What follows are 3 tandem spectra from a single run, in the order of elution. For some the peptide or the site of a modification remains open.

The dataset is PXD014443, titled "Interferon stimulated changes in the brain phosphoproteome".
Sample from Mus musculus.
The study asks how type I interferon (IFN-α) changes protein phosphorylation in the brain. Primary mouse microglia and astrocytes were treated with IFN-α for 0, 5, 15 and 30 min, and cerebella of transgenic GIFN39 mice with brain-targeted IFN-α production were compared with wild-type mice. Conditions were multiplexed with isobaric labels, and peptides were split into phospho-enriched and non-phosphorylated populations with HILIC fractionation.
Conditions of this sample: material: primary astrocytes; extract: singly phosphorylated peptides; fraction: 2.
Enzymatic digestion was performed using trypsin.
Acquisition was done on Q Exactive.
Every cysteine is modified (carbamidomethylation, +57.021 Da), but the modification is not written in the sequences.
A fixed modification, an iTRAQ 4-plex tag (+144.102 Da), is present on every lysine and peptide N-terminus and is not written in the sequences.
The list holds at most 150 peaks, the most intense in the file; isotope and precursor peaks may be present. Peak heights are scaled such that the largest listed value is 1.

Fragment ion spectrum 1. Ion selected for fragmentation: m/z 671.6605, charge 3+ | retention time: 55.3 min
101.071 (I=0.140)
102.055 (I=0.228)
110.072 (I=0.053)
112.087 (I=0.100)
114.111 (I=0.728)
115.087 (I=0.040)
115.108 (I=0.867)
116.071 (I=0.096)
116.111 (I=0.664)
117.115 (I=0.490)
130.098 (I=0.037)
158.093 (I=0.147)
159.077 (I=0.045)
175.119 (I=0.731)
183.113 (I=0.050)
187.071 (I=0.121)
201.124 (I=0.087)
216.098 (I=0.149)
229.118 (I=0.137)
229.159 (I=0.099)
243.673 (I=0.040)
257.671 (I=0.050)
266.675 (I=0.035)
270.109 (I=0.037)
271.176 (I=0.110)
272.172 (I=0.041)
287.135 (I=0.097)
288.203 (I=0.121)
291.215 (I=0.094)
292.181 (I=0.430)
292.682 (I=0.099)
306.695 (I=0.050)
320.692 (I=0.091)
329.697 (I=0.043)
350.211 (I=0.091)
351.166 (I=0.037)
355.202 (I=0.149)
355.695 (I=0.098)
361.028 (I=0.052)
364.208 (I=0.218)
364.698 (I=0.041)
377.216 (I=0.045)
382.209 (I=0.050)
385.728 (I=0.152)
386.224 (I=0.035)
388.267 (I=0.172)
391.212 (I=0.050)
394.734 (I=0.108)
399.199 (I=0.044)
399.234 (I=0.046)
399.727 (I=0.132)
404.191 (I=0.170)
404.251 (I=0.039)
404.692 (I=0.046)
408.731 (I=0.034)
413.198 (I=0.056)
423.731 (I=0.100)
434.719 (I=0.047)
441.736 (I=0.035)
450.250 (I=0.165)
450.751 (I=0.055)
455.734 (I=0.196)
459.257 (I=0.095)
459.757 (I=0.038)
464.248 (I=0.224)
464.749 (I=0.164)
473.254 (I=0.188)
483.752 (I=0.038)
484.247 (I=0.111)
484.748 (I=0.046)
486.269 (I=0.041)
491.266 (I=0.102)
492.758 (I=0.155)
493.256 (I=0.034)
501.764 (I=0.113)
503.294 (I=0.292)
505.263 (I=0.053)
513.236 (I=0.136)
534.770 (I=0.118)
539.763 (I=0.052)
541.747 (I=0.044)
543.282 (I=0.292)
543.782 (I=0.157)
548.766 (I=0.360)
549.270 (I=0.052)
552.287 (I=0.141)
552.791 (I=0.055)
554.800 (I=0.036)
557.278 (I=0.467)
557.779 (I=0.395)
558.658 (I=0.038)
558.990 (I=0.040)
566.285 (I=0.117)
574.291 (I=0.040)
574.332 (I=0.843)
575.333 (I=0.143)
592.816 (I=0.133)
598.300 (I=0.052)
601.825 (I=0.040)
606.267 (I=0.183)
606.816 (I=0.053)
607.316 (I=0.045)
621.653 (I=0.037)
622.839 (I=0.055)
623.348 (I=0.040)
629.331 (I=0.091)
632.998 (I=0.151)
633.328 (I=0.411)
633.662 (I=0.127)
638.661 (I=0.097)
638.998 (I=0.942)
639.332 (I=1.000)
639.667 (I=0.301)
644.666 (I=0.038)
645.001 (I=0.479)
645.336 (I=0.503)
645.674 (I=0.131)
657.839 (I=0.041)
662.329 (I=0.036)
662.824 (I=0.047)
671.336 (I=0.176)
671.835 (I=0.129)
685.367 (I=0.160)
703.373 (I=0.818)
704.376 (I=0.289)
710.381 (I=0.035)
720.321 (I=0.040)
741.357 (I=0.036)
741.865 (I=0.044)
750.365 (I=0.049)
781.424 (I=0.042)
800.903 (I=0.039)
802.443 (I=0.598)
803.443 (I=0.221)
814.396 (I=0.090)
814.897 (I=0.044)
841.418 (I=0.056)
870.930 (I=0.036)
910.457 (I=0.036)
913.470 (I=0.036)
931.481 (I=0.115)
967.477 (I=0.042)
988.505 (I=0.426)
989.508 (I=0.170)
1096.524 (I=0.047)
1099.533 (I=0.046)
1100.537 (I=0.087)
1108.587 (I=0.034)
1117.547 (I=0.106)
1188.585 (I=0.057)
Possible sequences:
1. RRGS(ph)GSAEGEVEASQLR | good
2. RRGSGS(ph)AEGEVEASQLR | speculative
Too few site-determining ions to place the modification firmly.
Interpreted peaks for the leading candidate:
101.071	immonium Q
102.055	immonium E
112.087	immonium R-NH3
114.111	tag reporter
115.108	tag reporter
116.111	tag reporter
117.115	tag reporter
158.093	y1-NH3
159.077	int. SA
175.119	y1
187.071	int. EG
201.124	int. EV-CO
216.098	int. SQ
229.118	int. EV
229.159	b2++
257.671	b3++
271.176	y2-NH3
287.135	int. ASQ
288.203	y2
292.181	b4-H3PO4++
292.682	b4-H3PO4++ 13C
320.692	b5-H3PO4++
364.208	b6-H3PO4++
399.234	y3-NH3
399.727	b7-H3PO4++
404.191	b6-H2O++
404.692	b6-H2O++ 13C
413.198	b6++
464.248	b8-H3PO4++
464.749	b8-H3PO4++ 13C
486.269	y4-NH3
492.758	b9-H3PO4++
493.256	b9-H3PO4++ 13C
503.294	y4
513.236	b8++
541.747	b9++
557.278	b10-H3PO4++
557.779	b10-H3PO4++ 13C
574.332	y5
575.333	y5 13C
606.267	b10++
606.816	b11-H3PO4++
607.316	b11-H3PO4++ 13C
638.998	p-H3PO4+++
639.332	p-H3PO4+++ 13C
639.667	p-H3PO4+++ 13C2
685.367	y6-H2O
703.373	y6
704.376	y6 13C
720.321	b12++
750.365	b14-H3PO4++
802.443	y7
803.443	y7 13C
814.396	b15-H3PO4++
814.897	b15-H3PO4++ 13C
913.470	y8-H2O
931.481	y8
988.505	y9
989.508	y9 13C
1099.533	y10-H2O
1117.547	y10
1188.585	y11

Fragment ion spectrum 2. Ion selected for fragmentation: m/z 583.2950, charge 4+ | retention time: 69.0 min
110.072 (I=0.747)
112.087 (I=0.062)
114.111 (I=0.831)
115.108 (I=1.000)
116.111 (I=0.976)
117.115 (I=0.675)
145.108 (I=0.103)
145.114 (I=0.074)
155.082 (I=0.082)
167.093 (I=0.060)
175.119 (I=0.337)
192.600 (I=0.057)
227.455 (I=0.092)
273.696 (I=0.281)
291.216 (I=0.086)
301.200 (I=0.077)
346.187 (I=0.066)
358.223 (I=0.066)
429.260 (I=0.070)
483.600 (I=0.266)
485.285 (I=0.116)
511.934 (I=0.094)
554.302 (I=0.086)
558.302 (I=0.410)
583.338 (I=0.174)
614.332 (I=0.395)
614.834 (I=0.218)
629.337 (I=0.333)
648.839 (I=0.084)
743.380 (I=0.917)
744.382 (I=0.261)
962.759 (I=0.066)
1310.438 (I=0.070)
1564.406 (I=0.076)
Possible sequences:
1. NVAEALGHS(ph)PKDPGGGGGSVR | good
Interpreted peaks:
110.072	immonium H
112.087	immonium R-NH3
114.111	tag reporter
115.108	tag reporter
116.111	tag reporter
117.115	tag reporter
145.108	whole tag
155.082	int. PG
175.119	y1
358.223	b2
429.260	b3
485.285	int. PKD
558.302	b4
614.332	y12++
614.834	y12++ 13C
629.337	b5
648.839	y13-H3PO4++
743.380	y9
744.382	y9 13C

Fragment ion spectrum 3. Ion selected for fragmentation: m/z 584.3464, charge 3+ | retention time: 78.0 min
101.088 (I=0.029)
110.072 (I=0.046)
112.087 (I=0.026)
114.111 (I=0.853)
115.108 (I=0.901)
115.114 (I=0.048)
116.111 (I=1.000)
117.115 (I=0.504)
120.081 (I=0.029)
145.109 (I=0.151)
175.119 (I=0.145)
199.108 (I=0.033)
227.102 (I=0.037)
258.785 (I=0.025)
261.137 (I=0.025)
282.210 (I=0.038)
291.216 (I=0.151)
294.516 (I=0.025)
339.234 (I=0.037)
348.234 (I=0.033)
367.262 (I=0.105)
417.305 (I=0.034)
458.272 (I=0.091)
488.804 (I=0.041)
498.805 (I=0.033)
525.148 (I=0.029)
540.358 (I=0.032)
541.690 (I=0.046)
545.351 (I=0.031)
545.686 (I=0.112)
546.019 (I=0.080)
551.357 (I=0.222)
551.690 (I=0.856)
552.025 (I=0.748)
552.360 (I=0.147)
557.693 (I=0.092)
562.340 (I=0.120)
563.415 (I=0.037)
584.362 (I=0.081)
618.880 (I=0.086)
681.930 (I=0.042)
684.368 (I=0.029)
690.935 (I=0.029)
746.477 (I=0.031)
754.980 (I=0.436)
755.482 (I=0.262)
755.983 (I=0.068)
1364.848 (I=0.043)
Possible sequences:
1. KLFS(ph)SSGLKK | tentative
2. KLFSSS(ph)GLKK | speculative
3. KLFSS(ph)SGLKK | speculative
Too few site-determining ions to place the modification firmly.
Interpreted peaks for the leading candidate:
114.111	tag reporter
115.108	tag reporter
115.114	tag reporter
116.111	tag reporter
117.115	tag reporter
120.081	immonium F
145.109	whole tag
282.210	y2++
291.216	y1
339.234	b3++
367.262	y4++
417.305	b1
488.804	y7-H3PO4++
551.690	p-H3PO4+++
552.025	p-H3PO4+++ 13C
552.360	p-H3PO4+++ 13C2
562.340	y8-H3PO4++
563.415	y2
618.880	y9-H3PO4++
681.930	b9-H3PO4++
746.477	b4-H3PO4